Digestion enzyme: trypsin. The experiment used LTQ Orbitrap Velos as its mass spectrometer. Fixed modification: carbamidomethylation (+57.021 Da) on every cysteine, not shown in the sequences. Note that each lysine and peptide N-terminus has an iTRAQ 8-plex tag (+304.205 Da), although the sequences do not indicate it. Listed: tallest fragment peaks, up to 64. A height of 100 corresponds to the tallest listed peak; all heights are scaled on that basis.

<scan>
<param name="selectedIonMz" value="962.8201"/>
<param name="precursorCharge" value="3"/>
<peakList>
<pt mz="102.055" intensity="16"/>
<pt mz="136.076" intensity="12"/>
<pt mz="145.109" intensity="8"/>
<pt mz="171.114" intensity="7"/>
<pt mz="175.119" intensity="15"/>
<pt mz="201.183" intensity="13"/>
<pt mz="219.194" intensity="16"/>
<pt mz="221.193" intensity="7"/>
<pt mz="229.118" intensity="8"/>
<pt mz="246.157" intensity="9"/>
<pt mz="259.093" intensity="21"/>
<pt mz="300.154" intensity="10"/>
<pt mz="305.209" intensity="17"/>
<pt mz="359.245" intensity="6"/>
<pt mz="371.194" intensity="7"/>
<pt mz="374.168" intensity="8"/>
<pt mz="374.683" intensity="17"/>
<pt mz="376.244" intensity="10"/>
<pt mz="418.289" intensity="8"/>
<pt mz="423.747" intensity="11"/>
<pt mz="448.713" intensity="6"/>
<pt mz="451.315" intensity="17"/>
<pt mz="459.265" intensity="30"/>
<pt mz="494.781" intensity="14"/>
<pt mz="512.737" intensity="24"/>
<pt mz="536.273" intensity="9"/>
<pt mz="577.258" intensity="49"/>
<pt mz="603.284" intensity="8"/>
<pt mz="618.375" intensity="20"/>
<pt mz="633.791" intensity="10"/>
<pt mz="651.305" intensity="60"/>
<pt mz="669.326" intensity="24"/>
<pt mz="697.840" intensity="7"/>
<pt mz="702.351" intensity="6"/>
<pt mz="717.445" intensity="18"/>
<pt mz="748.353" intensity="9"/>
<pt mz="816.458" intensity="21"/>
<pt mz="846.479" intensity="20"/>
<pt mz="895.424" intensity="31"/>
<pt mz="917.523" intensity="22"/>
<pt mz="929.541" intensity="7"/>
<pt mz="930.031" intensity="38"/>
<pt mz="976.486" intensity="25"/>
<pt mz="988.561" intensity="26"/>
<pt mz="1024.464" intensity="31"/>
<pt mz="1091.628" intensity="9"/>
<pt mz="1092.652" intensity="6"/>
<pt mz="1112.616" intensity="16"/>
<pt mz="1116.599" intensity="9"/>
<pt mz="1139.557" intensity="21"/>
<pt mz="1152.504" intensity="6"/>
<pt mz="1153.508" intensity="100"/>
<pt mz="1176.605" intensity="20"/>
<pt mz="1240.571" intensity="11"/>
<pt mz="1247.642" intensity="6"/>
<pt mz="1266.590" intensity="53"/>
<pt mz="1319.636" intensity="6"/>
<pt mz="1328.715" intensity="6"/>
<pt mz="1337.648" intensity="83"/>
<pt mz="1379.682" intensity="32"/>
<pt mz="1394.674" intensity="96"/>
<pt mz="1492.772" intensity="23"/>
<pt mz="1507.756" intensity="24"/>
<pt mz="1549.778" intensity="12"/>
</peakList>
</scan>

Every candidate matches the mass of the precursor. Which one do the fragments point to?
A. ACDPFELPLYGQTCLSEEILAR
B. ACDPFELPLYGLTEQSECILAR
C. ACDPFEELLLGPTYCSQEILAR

Candidate C: ACDPFEELLLGPTYCSQEILAR. Count the b and y ions that match: 10 for A, 11 for B and 22 for C.

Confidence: near certain, 99%
Marked peaks: 175.119 is y1; 246.157 is y2; 359.245 is y3; 816.458 is y7; 976.486 is y8; 1139.557 is y9; 1337.648 is y11; 669.326 is y11^2; 1394.674 is y12; 697.840 is y12^2; 1507.756 is y13; 376.244 is b1; 536.273 is b2; 651.305 is b3; 748.353 is b4; 895.424 is b5; 1024.464 is b6; 1153.508 is b7; 1266.590 is b8; 1379.682 is b9; 1492.772 is b10; 1549.778 is b11; 1319.636 is y11-H2O; 171.114 is int. LG; 259.093 is int. EE; 371.194 is int. QEI; 374.168 is int. PFE; 102.055 is Imm-E; 136.076 is Imm-Y